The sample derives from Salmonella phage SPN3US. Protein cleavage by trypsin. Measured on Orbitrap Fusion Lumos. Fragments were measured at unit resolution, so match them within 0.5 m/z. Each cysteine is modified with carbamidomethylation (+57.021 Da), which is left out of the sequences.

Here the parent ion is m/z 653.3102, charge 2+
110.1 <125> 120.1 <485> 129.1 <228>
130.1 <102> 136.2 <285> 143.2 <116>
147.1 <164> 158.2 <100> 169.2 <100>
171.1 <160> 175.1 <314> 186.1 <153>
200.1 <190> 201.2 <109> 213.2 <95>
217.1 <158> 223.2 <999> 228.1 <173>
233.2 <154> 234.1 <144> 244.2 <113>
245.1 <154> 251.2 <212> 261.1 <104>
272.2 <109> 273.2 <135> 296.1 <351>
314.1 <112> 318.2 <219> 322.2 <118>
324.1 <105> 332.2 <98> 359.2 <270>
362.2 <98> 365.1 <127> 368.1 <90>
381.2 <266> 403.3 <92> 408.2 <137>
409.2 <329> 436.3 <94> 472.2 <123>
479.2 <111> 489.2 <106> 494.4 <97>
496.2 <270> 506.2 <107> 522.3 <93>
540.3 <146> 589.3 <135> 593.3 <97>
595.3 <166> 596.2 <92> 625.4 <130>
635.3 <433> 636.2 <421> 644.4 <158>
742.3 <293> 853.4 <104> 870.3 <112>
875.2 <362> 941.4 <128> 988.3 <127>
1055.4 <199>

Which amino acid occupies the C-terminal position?
K, lysine.

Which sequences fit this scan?
SYNAQFVDFSK - 99%

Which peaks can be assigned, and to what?
imm F 120.1 | y1-H2O 129.1 | y1 147.1 | a2 223.2 | y2 234.1 | b2 251.2 | b3 365.1 | y3 381.2 | a4 408.2 | y4 496.2 | y5 595.3 | prec-H2O++ 644.4 | y6 742.3 | y7-NH3 853.4 | y7 870.3 | y8 941.4 | b9-NH3 or y9 1055.4